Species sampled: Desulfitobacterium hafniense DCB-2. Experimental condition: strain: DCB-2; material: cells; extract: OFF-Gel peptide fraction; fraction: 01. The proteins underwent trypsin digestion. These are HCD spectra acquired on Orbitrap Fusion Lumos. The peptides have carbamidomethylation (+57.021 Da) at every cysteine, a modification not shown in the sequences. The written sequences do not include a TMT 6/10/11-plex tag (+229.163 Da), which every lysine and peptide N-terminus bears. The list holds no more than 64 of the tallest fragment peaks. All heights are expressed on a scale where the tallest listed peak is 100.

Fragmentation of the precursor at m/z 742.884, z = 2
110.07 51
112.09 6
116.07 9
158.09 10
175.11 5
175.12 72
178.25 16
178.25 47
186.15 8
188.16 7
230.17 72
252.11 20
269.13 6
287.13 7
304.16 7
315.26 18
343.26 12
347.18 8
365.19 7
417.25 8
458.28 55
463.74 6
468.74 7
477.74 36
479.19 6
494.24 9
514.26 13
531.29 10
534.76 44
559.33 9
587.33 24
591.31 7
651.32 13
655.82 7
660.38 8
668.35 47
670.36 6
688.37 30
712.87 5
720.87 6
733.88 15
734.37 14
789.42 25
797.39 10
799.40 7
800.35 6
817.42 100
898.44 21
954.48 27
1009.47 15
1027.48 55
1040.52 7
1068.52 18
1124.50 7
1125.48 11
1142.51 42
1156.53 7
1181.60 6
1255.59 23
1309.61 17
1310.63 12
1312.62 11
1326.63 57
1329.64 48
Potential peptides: {"LDETEHNLER": "99%"}
Intensity explained: 76% | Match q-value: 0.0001 | Source protein: Chromosome partition protein Smc (smc, Q24U48) | Position in protein: 189-198 | Protein's organism: Desulfitobacterium hafniense | Neutral mass: 1483.753 Da | Stretches of unproven order: none
Fragment matches: 110.07 imm H; 112.09 imm R-NH3; 158.09 y1-NH3; 175.12 y1; 230.17 tag ion; 252.11 int. HN; 287.13 y2-NH3; 304.16 y2; 315.26 a1; 343.26 b1; 365.19 int. HNL; 417.25 y3; 458.28 b2; 468.74 b6-H2O++; 477.74 b6++; 494.24 int. EHNL; 514.26 y4-NH3; 531.29 y4; 534.76 b7++; 559.33 a3; 587.33 b3; 591.31 b8++; 651.32 y5-NH3; 655.82 b9++; 660.38 a4; 668.35 y5; 670.36 b4-H2O; 688.37 b4; 733.88 prec-H2O++; 734.37 prec-NH3++; 789.42 a5; 797.39 y6; 799.40 b5-H2O; 817.42 b5; 898.44 y7; 954.48 b6; 1009.47 y8-H2O; 1027.48 y8; 1040.52 a7; 1068.52 b7; 1124.50 y9-H2O; 1125.48 y9-NH3; 1142.51 y9; 1181.60 b8